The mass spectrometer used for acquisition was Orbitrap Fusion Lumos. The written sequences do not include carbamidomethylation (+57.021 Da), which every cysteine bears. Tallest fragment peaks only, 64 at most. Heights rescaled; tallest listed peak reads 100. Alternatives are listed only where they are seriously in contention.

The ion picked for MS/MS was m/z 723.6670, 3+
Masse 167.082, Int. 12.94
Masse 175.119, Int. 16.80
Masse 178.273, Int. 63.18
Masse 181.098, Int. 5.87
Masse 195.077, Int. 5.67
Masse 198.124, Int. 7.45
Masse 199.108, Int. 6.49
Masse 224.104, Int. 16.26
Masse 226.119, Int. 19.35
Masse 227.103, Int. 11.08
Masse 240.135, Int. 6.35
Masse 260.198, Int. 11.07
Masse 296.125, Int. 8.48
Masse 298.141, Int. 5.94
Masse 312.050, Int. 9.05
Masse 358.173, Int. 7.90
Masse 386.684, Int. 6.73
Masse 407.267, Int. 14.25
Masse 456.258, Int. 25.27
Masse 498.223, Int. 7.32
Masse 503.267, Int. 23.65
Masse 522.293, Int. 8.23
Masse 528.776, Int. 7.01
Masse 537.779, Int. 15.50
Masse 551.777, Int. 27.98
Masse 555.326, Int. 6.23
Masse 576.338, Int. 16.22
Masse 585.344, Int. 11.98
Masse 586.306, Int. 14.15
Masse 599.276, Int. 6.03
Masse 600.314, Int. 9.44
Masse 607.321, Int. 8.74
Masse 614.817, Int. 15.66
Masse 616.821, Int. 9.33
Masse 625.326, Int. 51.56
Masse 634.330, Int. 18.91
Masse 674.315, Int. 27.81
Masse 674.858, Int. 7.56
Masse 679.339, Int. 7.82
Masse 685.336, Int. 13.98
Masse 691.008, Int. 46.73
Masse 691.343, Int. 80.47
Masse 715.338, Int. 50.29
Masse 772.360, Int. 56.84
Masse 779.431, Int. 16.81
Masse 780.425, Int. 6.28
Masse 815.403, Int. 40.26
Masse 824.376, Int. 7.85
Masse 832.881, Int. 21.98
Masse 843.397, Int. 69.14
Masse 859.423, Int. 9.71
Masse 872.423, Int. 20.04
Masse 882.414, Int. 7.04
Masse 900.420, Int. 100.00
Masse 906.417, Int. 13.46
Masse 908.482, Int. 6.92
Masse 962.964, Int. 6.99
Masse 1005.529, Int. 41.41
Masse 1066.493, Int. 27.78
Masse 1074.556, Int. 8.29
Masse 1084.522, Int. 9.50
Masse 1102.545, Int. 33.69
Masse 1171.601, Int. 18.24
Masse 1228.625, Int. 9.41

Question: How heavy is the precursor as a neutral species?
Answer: 2167.979 Da, found by subtracting 1.00728 from the m/z and multiplying the difference by 3.

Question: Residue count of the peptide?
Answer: Its length is 20 residues.

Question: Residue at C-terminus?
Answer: K (lysine).

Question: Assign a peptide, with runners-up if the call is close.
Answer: RLADSGDGAGPS[Phospho]PEEKDFLK
P(correct): 0.99

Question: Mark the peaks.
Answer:
* 199.108 = PE-CO internal
* 226.119 = AGP internal
* 227.103 = PE internal
* 260.198 = y2
* 358.173 = b7++
* 386.684 = b8++
* 407.267 = y3
* 456.258 = b4
* 503.267 = y8++
* 522.293 = y4
* 537.779 = y9-H3PO4++
* 586.306 = y10-H3PO4++
* 599.276 = PEEKD internal
* 600.314 = b6
* 614.817 = y11-H3PO4++
* 691.008 = precursor-H3PO4+++
* 691.343 = precursor-H3PO4+++ isotope
* 715.338 = b7
* 772.360 = b8
* 779.431 = y6
* 780.425 = y6 isotope
* 815.403 = a9
* 832.881 = b17-H3PO4++
* 843.397 = b9
* 872.423 = a10
* 882.414 = b10-H2O
* 900.420 = b10
* 906.417 = b18-H3PO4++
* 908.482 = y7
* 962.964 = b19-H3PO4++
* 1005.529 = y8
* 1066.493 = b12-H3PO4
* 1074.556 = y9-H3PO4
* 1171.601 = y10-H3PO4
* 1228.625 = y11-H3PO4

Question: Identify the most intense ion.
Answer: The identity of the m/z 900.420 peak is b10: the first 10 residues (RLADSGDGAG), charge 1+.

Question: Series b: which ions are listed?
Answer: b4, b6, b7, b8, b9 and b10.

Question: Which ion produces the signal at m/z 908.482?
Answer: The peak at m/z 908.482 comes from y7, that is, the last 7 residues (EEKDFLK), charge 1+.

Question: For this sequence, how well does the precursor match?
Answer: Computed m/z 723.6668, giving +0.2 ppm error.